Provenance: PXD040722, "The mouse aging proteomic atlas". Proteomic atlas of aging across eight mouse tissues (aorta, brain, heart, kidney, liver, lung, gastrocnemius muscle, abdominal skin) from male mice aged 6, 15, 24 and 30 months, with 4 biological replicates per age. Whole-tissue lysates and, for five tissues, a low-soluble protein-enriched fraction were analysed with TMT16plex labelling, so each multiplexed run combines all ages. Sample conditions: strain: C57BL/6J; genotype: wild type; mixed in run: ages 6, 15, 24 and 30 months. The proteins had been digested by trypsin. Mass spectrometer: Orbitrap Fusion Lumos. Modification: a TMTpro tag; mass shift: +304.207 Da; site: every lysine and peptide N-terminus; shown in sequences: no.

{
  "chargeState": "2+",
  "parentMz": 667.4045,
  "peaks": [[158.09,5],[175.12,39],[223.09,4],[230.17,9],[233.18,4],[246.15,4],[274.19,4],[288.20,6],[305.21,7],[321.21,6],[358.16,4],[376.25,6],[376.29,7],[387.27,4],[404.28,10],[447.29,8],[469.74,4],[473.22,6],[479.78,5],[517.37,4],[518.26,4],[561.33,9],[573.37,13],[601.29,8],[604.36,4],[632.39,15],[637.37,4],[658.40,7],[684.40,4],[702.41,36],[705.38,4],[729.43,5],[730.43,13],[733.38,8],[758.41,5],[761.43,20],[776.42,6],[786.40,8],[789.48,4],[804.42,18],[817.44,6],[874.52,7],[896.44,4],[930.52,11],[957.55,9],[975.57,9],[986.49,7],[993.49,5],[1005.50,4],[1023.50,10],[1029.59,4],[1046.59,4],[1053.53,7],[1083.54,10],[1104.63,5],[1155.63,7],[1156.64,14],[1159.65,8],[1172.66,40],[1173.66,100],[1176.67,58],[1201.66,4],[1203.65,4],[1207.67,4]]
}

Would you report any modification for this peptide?
No, nothing to report.

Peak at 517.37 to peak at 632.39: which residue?
The two peaks differ by 115.02; this matches aspartate (D), residue mass 115.03.

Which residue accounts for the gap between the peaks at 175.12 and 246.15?
Observed difference: 71.03. Matching residue: alanine (A). Residue mass: 71.04.

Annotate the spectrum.
y1: 175.12
y2: 246.15
y5: 573.37
y6: 702.41
y7: 817.44
y8: 930.52
b1: 404.28
b2: 517.37
b3: 632.39
b4: 761.43
b5: 874.52
b6: 975.57
y1-NH3: 158.09
y6-H2O: 684.40
b6-H2O: 957.55
a1: 376.29
prec-H2O(2+): 658.40
int LDE: 358.16
tag ion: 305.21

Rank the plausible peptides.
#1 VLDELTLAR	firm, 99%

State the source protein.
Keratin, type I cytoskeletal 14 (Krt14, Q61781), residues 230 to 238 (shared; other genes: 7).

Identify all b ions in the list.
b1, b2, b3, b4, b5 and b6.

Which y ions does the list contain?
y1, y2, y5, y6, y7 and y8.

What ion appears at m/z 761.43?
The signal at m/z 761.43 is annotated b4: the first 4 residues (VLDE), charge 1+.